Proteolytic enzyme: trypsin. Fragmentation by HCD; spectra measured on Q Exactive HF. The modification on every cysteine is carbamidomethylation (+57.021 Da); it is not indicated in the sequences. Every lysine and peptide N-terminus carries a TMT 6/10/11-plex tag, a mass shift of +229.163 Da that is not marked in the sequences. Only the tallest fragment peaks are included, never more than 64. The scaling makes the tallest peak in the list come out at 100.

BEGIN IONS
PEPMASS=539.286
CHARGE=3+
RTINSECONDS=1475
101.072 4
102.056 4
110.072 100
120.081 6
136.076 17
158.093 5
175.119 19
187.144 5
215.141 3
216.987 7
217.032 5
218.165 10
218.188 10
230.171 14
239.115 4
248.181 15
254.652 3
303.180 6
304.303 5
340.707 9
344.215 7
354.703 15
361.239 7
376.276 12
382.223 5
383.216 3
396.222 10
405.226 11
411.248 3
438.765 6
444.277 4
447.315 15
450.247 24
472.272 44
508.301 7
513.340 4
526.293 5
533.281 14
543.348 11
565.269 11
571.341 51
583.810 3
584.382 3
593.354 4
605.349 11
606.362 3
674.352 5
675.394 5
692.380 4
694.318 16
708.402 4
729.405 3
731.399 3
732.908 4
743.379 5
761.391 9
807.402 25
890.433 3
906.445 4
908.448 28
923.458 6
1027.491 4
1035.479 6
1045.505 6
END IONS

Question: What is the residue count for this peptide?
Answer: Length: 11 residues.

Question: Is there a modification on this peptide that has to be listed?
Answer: No reportable modification.

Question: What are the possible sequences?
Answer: NQVHTLEDFQR (confidence 99%)

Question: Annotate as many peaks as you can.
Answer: 110.07 [imm H]; 571.34 [b(3)]; 472.27 [b(2)]; 908.45 [y(7)]; 807.40 [y(6)]; 450.25 [y(3)]; 175.12 [y(1)]; 694.32 [y(5)]; 354.70 [b(4)++]; 533.28 [parent-H2O+++]; 230.17 [intact tag]; 565.27 [y(4)]; 405.23 [b(5)++]; 543.35 [a(3)]; 396.22 [b(5)-H2O++]; 344.22 [b(1)]; 1045.51 [y(8)]; 120.08 [imm F]; 303.18 [y(2)]; 526.29 [b(7)++]; 187.14 [internal TL-CO]; 158.09 [y(1)-NH3]; 239.12 [internal HT]; 444.28 [a(2)]; 708.40 [b(4)]; 102.06 [imm E]; 1027.49 [y(8)-H2O]; 101.07 [imm Q]; 215.14 [internal TL]; 890.43 [y(7)-H2O]; 583.81 [b(8)++]

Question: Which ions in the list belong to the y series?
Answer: y1, y2, y3, y4, y5, y6, y7 and y8.

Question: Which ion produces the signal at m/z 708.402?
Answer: The ion at m/z 708.402 is b(4), corresponding to the first 4 residues (NQVH), charge 1+.

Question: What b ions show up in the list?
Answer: b1, b2, b3, b4, b5, b7 and b8.

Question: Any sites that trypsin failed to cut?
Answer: None.